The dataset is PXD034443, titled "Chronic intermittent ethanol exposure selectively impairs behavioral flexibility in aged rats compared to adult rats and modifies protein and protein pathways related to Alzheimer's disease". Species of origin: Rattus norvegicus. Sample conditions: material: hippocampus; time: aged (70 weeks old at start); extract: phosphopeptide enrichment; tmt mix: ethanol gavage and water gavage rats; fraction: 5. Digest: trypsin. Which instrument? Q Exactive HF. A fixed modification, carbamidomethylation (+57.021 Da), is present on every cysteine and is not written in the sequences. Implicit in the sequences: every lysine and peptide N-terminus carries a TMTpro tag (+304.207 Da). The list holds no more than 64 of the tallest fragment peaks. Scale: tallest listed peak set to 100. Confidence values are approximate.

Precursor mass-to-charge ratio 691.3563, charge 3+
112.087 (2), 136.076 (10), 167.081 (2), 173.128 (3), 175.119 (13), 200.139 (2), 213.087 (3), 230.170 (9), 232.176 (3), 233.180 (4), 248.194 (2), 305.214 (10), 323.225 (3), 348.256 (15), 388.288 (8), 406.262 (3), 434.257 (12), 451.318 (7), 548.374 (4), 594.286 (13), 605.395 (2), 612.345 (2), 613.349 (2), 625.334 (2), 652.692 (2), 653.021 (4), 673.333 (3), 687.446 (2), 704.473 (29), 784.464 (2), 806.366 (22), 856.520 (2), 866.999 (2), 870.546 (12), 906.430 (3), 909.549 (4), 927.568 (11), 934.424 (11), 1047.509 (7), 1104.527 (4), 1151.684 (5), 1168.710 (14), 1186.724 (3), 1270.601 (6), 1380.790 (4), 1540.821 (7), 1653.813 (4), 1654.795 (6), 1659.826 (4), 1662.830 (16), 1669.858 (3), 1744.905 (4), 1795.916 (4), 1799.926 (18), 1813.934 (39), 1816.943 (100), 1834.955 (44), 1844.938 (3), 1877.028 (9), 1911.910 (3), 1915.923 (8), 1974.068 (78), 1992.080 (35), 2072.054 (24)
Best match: ECPDQLGPS[Phospho]PKR
Match confidence: high, 99%
Other possibilities: none
PTMs: phosphorylation on S9
Theoretical neutral mass: 2071.0419 Da
Share of listed intensity explained: 30%
Bonds covered: 8 of 11
Protein: Nuclear receptor coactivator 2 (Ncoa2, Q9WUI9)
Position in protein: 21-32
Taxon: Rattus norvegicus
Measured neutral mass: 2071.047 Da
Stretches of unproven order: P3-D4, P8-S9, P10-K11
Ion assignments:
112.087 2 immonium R-NH3
136.076 10 ?
167.081 2 ?
173.128 3 ?
175.119 13 y1
200.139 2 ?
213.087 3 ?
230.170 9 ?
232.176 3 ?
233.180 4 ?
248.194 2 ?
305.214 10 whole tag
323.225 3 ?
348.256 15 ?
388.288 8 ?
406.262 3 a1
434.257 12 b1
451.318 7 ?
548.374 4 ?
594.286 13 b2
605.395 2 ?
612.345 2 ?
613.349 2 ?
625.334 2 y8-NH3 2+
652.692 2 ?
653.021 4 ?
673.333 3 b3-H2O
687.446 2 y3-NH3
704.473 29 y3
784.464 2 ?
806.366 22 b4
856.520 2 ?
866.999 2 ?
870.546 12 y5-H3PO4
906.430 3 a5
909.549 4 ?
927.568 11 y6-H3PO4
934.424 11 b5
1047.509 7 b6
1104.527 4 b7
1151.684 5 ?
1168.710 14 y8-H3PO4
1186.724 3 ?
1270.601 6 b9-H3PO4
1380.790 4 y10-H3PO4
1540.821 7 y11-H3PO4
1653.813 4 ?
1654.795 6 ?
1659.826 4 ?
1662.830 16 ?
1669.858 3 ?
1744.905 4 ?
1795.916 4 ?
1799.926 18 ?
1813.934 39 ?
1816.943 100 ?
1834.955 44 ?
1844.938 3 ?
1877.028 9 ?
1911.910 3 ?
1915.923 8 ?
1974.068 78 ?
1992.080 35 ?
2072.054 24 precursor